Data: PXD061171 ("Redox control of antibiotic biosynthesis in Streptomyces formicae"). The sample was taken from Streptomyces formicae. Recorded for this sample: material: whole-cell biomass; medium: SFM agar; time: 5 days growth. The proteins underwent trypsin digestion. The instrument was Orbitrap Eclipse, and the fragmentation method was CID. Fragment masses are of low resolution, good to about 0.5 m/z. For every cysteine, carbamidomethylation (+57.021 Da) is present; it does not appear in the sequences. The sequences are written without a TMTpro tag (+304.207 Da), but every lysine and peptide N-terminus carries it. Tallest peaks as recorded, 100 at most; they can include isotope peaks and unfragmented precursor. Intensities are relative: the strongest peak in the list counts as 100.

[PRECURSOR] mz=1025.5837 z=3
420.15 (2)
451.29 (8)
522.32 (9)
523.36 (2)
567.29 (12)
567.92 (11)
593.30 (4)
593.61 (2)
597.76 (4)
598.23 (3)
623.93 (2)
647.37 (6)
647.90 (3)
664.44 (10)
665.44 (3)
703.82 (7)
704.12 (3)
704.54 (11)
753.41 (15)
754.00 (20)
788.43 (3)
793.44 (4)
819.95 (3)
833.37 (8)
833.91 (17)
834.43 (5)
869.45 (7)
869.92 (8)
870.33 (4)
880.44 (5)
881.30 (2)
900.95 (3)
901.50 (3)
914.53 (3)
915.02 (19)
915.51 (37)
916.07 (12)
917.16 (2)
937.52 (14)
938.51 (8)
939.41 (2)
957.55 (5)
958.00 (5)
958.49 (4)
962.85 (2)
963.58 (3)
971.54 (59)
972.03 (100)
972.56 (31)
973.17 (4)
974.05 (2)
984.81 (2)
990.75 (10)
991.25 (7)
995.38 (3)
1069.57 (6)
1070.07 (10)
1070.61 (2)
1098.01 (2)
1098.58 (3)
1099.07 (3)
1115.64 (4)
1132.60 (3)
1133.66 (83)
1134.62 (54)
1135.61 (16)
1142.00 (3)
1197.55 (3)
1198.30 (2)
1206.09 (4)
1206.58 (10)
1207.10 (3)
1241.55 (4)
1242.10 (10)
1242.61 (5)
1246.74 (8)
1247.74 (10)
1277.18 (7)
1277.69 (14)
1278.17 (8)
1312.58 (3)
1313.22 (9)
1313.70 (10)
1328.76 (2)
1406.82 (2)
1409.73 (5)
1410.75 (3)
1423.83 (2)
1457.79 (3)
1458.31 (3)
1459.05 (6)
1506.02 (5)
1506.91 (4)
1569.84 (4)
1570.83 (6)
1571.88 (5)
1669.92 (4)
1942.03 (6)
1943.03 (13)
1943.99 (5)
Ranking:
* DKQVDVLVCYLPVGSEAAAK (almost certain, 99%)
PTMs: only the fixed ones; Monoisotopic mass: 3073.7303 Da; Explained intensity: 50%; Bonds covered: 13 of 19; Protein: Inositol-1-phosphate synthase (KY5_4044, A0A291QBR0); Residues: 124-143; Species: Streptomyces formicae; Neutral mass: 3073.729 Da; Stretches of unproven order: K2-L7, P12-V13
Annotation: b1 at 420.15, y1 at 451.29, y2 at 522.32, y2 isotope at 523.36, y9++ at 567.29, y3 at 593.30, y10++ at 623.93, y4 at 664.44, y4 isotope at 665.44, b7++ at 704.12, b8++ at 753.41, y5 at 793.44, b9++ at 833.91, y6 at 880.44, y6 isotope at 881.30, b10++ at 915.02, y7 at 937.52, y7 isotope at 938.51, b3-NH3 at 963.58, b11++ at 972.03, b13++ at 1070.07, y9-H2O at 1115.64, y9 at 1133.66, y9 isotope at 1134.62, b16++ at 1206.58, b17++ at 1242.10, y10 at 1246.74, b18++ at 1277.69, b7 at 1406.82, y11 at 1409.73, y11 isotope at 1410.75, b8 at 1506.02, b8 isotope at 1506.91, y12 at 1569.84, b11 at 1942.03